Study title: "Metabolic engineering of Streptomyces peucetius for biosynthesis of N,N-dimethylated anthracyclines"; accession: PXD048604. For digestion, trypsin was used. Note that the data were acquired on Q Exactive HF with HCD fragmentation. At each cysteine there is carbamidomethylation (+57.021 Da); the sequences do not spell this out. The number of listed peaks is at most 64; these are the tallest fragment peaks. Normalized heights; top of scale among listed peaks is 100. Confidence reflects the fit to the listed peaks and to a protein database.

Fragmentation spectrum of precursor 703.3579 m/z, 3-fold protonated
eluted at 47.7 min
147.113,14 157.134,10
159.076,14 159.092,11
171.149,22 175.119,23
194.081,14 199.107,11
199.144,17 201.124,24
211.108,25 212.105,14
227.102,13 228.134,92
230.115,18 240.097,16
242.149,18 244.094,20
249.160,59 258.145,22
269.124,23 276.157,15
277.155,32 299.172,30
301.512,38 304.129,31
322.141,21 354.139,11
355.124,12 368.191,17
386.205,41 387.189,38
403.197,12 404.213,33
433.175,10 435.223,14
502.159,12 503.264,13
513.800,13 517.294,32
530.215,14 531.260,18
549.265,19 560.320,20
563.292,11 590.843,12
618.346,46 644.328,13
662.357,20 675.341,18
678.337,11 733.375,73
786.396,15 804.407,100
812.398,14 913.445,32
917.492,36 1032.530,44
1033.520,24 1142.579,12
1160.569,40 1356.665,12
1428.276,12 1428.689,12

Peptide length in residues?
20 residues.

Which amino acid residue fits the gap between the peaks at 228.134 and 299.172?
Spacing 71.038 -> alanine (A), residue mass 71.037.

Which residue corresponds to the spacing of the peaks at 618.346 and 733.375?
A gap of 115.029 fits aspartate (D), residue mass 115.027.

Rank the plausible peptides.
VQASYIGTQGADLADTLQEK 0.99

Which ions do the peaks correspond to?
147.113 y1; 276.157 y2; 404.213 y3; 517.294 y4; 618.346 y5; 733.375 y6; 804.407 y7; 917.492 y8; 1032.530 y9; 1160.569 y11; 228.134 b2; 299.172 b3; 386.205 b4; 549.265 b5; 662.357 b6; 258.145 y2-H2O; 387.189 y3-NH3; 786.396 y7-H2O; 1142.579 y11-H2O; 1428.689 y14-H2O; 211.108 b2-NH3; 368.191 b4-H2O; 531.260 b5-H2O; 644.328 b6-H2O; 159.076 internal AS; 212.105 internal TQ-H2O; 230.115 internal TQ; 242.149 internal LQ; 244.094 internal GAD; 249.160 internal YI-CO; 277.155 internal YI; 304.129 internal ASY-H2O; 322.141 internal ASY; 435.223 internal ASYI

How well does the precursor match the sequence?
Compared with the calculated m/z (703.3551), the error amounts to +4.0 ppm.